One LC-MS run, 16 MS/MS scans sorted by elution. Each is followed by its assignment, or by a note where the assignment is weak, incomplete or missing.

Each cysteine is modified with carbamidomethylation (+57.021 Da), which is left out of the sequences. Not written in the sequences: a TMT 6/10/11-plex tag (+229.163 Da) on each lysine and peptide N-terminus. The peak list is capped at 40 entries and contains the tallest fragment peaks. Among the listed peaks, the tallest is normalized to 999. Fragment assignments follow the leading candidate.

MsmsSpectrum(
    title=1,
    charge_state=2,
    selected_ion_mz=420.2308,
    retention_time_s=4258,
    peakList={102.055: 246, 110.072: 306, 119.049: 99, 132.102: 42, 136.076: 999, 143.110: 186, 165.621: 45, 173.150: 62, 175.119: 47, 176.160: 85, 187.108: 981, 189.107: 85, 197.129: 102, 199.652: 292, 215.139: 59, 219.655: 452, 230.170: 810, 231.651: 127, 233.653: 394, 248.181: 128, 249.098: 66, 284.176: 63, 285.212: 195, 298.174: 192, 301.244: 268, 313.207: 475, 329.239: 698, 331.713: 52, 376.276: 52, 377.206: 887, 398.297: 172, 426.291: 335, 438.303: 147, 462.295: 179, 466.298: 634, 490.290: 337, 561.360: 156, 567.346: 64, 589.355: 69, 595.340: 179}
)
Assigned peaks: none made
Candidates: unidentified

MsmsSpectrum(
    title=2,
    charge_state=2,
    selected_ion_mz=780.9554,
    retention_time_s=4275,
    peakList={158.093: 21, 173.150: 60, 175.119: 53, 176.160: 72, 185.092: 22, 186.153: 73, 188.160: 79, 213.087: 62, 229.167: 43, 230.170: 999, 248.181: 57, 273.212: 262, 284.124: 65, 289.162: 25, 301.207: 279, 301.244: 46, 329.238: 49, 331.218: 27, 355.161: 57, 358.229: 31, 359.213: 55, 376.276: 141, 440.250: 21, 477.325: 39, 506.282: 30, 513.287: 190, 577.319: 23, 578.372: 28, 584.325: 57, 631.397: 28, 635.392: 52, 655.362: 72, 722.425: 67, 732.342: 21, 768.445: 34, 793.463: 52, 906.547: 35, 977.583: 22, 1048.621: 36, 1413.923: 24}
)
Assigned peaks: none made
Candidates: no peptide assigned

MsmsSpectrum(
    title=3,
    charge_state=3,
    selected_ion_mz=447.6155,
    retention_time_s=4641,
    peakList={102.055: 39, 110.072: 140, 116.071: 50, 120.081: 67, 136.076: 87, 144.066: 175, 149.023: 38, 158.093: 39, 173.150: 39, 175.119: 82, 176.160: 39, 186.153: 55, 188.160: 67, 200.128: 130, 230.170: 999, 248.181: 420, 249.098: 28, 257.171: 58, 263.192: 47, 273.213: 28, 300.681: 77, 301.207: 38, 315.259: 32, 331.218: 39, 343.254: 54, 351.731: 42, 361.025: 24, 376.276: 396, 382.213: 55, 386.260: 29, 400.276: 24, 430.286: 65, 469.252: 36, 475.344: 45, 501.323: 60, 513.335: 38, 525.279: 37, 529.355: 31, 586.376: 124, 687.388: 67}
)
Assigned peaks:
  376.276 y1 +K
  513.335 y2 +H
  257.171 y2++
  343.254 b1 +L
  430.286 b2 +S
  529.355 b3 +V
  586.376 b4 +G
  315.259 a1
  102.055 E immonium
  110.072 H immonium
  230.170 intact tag
Candidates:
1. LSVGIEHK (80%)

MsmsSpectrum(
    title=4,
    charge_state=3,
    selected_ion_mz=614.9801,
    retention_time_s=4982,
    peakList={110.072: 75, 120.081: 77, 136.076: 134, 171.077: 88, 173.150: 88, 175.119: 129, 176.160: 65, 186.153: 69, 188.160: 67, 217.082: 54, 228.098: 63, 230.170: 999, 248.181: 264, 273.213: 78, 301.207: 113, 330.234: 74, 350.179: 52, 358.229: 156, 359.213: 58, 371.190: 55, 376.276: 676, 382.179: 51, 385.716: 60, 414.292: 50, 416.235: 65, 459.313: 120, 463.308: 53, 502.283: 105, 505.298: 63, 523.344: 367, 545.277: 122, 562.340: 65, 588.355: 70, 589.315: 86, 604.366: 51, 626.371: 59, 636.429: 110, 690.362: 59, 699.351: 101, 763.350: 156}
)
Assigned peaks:
  376.276 y1 +K
  416.235 b2 +GE
  545.277 b3 +E
  763.350 b5 +AM[+15.9949]
  459.313 y2-CH4SO
  505.298 y2-H2O
  588.355 y3-CH4SO
  699.351 b5-CH4SO
  230.170 intact tag
Candidates:
1. GEEAM[+15.9949]VITDEM[+15.9949]K (55%)

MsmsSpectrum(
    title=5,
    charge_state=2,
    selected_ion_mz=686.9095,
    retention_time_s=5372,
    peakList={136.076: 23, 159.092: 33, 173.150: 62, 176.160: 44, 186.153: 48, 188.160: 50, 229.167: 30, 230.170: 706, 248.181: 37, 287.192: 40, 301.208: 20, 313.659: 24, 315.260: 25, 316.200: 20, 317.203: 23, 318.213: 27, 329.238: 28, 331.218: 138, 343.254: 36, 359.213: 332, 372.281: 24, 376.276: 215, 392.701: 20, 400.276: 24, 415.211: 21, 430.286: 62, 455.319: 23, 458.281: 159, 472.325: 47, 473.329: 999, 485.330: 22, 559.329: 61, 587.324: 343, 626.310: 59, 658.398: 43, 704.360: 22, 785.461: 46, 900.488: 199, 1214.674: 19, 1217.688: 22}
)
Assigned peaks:
  376.276 y1 +K
  473.329 y2 +P
  359.213 b1 +E
  458.281 b2 +V
  587.324 b3 +E
  785.461 b5 +VV
  900.488 b6 +D
  455.319 y2-H2O
  331.218 a1
  430.286 a2
  559.329 a3
  230.170 intact tag
Candidates:
1. EVEVVDPK (85%)
From protein: Cytochrome b-c1 complex subunit 6 (EMIHUDRAFT_73196, R1EE81)

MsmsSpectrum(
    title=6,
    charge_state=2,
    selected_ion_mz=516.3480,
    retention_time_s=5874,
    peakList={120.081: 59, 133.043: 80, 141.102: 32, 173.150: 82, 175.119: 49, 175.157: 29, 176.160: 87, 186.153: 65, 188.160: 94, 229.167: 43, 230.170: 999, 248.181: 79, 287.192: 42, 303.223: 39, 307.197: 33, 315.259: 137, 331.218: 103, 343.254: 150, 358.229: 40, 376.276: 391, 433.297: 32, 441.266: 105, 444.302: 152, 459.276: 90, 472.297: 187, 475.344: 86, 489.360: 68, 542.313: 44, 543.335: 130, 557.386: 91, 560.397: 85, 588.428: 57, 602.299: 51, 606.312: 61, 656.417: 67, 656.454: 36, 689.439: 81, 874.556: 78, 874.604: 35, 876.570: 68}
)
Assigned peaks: none made
Candidates: none found

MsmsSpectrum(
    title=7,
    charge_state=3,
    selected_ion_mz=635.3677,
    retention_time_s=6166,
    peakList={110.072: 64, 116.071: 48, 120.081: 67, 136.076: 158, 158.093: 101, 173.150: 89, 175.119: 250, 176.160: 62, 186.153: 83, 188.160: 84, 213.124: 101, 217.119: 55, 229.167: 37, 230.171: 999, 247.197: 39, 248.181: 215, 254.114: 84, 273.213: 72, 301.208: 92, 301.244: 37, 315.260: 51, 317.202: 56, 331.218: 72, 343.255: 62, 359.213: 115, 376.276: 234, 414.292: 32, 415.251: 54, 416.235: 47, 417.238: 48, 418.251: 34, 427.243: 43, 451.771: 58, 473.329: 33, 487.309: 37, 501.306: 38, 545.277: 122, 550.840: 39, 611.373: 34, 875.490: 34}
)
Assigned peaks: none made
Candidates: unidentified

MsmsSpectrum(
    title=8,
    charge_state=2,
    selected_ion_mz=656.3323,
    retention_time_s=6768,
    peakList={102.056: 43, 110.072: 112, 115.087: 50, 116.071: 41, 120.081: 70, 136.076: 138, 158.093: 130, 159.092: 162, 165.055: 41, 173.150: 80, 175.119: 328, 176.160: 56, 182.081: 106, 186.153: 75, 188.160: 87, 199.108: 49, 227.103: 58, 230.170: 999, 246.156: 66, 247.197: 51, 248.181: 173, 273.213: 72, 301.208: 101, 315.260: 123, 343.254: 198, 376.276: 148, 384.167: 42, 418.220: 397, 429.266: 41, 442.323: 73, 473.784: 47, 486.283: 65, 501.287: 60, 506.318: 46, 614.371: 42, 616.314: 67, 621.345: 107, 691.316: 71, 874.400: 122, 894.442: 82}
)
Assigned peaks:
  175.119 y1 +R
  418.220 y3 +WG
  691.316 y6 +TGD
  343.254 b1 +L
  506.318 b2 +Y
  621.345 b3 +D
  894.442 b6 +TGD
  158.093 y1-NH3
  315.260 a1
  136.076 Y immonium
  159.092 W immonium
  230.170 intact tag
Candidates:
1. LYDTGDWGR (60%)

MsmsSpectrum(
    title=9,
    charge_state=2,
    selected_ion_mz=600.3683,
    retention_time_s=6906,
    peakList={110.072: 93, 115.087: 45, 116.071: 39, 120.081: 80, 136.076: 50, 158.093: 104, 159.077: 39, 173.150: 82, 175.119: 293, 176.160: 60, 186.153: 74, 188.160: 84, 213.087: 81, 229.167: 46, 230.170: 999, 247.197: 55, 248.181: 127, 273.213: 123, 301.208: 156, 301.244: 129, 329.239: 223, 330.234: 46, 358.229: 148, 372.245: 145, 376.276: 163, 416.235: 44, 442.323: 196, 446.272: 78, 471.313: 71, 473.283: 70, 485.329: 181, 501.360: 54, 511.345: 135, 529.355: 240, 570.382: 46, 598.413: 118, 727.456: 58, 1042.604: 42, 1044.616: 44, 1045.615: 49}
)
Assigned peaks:
  175.119 y1 +R
  473.283 y4 +QAV
  301.208 b1 +A
  372.245 b2 +A
  485.329 b3 +L
  598.413 b4 +L
  727.456 b5 +E
  158.093 y1-NH3
  273.213 a1
  230.170 intact tag
Candidates:
1. AALLEQAVR (80%)

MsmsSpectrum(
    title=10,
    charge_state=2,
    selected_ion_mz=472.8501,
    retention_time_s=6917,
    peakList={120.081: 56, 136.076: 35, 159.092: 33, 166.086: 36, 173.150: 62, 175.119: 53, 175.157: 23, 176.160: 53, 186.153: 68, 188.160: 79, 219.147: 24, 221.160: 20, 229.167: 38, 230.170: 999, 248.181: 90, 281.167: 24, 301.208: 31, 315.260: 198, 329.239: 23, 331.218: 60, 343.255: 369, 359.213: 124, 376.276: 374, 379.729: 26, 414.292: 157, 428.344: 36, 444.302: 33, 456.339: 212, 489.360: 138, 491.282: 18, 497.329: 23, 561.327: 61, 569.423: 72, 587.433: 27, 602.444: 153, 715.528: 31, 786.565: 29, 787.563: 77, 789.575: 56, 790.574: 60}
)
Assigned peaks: none made
Candidates: unassigned

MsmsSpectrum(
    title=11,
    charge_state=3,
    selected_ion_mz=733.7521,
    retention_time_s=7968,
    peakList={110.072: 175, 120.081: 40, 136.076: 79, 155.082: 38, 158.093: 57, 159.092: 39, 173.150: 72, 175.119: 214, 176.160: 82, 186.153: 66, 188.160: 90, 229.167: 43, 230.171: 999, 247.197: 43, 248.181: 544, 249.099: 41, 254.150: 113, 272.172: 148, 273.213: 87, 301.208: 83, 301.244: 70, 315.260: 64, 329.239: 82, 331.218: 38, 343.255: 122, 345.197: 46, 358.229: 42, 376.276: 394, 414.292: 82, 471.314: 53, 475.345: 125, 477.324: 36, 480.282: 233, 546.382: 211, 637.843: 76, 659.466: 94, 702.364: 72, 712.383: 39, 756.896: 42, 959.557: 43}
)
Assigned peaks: none made
Candidates: none found

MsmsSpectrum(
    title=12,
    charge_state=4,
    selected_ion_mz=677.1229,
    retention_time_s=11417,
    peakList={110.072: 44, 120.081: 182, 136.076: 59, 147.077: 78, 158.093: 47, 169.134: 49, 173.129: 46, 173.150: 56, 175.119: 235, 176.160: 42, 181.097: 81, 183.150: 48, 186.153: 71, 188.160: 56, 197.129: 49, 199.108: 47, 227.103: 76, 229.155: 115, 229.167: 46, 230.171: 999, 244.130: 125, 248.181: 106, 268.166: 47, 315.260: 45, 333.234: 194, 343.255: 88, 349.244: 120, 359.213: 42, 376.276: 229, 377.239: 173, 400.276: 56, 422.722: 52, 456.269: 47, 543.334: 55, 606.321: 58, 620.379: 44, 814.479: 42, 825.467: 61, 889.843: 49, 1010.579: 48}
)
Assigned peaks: none made
Candidates: no peptide assigned

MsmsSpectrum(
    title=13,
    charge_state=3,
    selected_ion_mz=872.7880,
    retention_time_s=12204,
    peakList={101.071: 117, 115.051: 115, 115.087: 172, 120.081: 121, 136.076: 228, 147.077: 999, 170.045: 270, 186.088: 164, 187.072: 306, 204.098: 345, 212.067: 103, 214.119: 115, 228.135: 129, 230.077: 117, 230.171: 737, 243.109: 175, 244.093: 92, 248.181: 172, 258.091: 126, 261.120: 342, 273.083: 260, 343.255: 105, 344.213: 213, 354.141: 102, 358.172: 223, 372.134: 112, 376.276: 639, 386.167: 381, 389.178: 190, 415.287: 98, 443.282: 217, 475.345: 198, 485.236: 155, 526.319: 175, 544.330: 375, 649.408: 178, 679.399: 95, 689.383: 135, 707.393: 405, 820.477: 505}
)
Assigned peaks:
  147.077 y1 +Q
  204.098 y2 +G
  261.120 y3 +G
  389.178 y5 +GA
  344.213 b1 +N
  443.282 b2 +V
  544.330 b3 +T
  707.393 b4 +Y
  820.477 b5 +L
  186.088 y2-H2O
  187.072 y2-NH3
  243.109 y3-H2O
  244.093 y3-NH3
  526.319 b3-H2O
  689.383 b4-H2O
  415.287 a2
  679.399 a4
  115.051 internal-GG
  214.119 internal-NV
  228.135 internal-NL
  258.091 internal-PC
  372.134 internal-PCGG
  101.071 Q immonium
  136.076 Y immonium
  230.171 intact tag
Candidates:
1. NVTYLPCGGAGGGQNLLLNVGAGGQ (90%)
From protein: Prohibitin (EMIHUDRAFT_63063, R1FPT0)

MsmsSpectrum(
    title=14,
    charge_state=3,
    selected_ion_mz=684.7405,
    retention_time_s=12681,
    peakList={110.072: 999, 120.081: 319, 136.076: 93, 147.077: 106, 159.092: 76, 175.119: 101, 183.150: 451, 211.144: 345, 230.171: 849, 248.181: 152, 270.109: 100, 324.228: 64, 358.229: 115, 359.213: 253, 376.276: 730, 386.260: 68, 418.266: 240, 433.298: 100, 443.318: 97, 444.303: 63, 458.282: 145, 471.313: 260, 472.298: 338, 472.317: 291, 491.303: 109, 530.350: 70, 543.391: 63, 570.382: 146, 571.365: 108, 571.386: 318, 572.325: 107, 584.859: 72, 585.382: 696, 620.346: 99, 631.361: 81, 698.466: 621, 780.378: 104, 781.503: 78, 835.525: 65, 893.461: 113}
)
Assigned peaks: none made
Candidates: unassigned

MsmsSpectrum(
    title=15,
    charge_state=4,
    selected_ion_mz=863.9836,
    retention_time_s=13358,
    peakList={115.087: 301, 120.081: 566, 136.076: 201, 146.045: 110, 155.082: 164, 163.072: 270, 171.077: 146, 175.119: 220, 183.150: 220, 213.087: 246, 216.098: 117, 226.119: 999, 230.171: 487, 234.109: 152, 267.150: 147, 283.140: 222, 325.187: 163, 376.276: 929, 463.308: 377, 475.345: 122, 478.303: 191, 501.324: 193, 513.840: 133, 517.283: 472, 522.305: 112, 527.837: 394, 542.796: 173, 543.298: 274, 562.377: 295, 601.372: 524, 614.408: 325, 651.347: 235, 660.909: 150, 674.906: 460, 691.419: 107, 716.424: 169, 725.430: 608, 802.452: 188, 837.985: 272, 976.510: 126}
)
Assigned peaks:
  376.276 y1 +K
  463.308 y2 +S
  562.377 y3 +V
  517.283 b3 +SEA
  230.171 intact tag
Candidates:
1. SEAPQSQLPIIDLDVLRPGM[+15.9949]TELAAVSK (60%)

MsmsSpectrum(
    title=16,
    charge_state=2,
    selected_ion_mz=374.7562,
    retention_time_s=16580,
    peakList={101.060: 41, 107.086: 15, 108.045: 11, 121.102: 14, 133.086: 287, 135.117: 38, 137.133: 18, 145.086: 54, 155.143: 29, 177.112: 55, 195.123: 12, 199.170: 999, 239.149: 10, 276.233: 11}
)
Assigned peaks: none made
Candidates: unknown

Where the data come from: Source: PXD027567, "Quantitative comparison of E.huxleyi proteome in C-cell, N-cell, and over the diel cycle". Origin (species): Emiliania huxleyi. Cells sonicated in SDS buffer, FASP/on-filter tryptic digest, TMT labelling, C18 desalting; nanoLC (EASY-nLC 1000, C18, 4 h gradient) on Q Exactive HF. Protein cleavage by trypsin. Data were collected with HCD fragmentation on Q Exactive HF.